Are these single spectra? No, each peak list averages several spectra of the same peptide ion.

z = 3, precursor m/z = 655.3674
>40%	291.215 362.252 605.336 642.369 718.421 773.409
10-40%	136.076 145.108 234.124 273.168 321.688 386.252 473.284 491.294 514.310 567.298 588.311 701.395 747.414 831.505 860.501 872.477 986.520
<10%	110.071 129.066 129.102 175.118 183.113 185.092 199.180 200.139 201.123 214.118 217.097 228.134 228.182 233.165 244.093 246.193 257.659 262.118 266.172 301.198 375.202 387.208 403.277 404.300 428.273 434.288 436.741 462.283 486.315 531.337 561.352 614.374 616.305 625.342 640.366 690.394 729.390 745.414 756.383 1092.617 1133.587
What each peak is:
* 145.108 = intact tag
* 200.139 = int. LN-CO
* 214.118 = int. VN
* 228.134 = int. LN
* 234.124 = int. NF-CO
* 244.093 = int. NE
* 262.118 = int. NF
* 273.168 = b1
* 291.215 = y1
* 362.252 = y2
* 375.202 = int. NFI
* 386.252 = b2
* 473.284 = y3-H2O
* 486.315 = a3
* 491.294 = y3
* 514.310 = b3
* 588.311 = y4-NH3
* 605.336 = y4
* 614.374 = a4
* 625.342 = b4-NH3
* 642.369 = b4
* 701.395 = y5-NH3
* 718.421 = y5
* 745.414 = a5
* 756.383 = b5-NH3
* 773.409 = b5
* 831.505 = y6
* 872.477 = b6
* 986.520 = b7
* 1092.617 = y8
* 1133.587 = b8
First choice: (itraq4)-QIQQMVNFILNEAK(itraq4)
Assignment confidence: 0.99
Calculated monoisotopic mass: 1963.0805 Da | Intensity explained: 74% | Bonds covered: 13 of 13

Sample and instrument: Source organism: Plasmodium falciparum. The spectra were recorded with HCD fragmentation.